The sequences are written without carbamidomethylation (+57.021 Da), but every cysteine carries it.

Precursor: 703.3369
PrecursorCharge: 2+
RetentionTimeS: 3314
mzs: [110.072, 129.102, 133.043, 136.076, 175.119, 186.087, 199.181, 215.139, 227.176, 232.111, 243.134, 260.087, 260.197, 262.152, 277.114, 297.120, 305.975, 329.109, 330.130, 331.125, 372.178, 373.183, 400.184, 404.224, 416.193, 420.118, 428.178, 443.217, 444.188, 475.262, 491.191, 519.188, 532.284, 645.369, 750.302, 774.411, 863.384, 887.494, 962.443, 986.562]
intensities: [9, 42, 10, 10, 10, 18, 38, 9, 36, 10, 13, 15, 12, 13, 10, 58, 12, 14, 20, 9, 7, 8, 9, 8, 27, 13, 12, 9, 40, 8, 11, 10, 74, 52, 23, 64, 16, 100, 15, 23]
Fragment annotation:
| m/z | ion |
|---|---|
| 175.119 | y1 |
| 404.224 | y4 |
| 475.262 | y5 |
| 532.284 | y6 |
| 645.369 | y7 |
| 774.411 | y8 |
| 887.494 | y9 |
| 986.562 | y10 |
| 260.087 | b3 |
| 420.118 | b4 |
| 519.188 | b5 |
| 491.191 | a5 |
| 215.139 | LE-28 internal |
| 243.134 | LE internal |
| 133.043 | immonium C(cam) |
Candidate: SGDCVLEIGAATGR - 0.90
Mods: only the fixed ones; Elemental formula: C56H96N18O22S; Source protein: Methyltransferase (CD630_19630, Q187S5); Location: 42-55; Observed mass: 1404.659 Da; Residues the ladder does not order: S1-D3, A11-G13

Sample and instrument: Species sampled: Clostridioides difficile 630. Conditions of this sample: strain: 630; material: spores; extract: total spore proteins, urea 8 M. Digestion was done with trypsin. The instrument was Q Exactive HF, and the fragmentation method was HCD.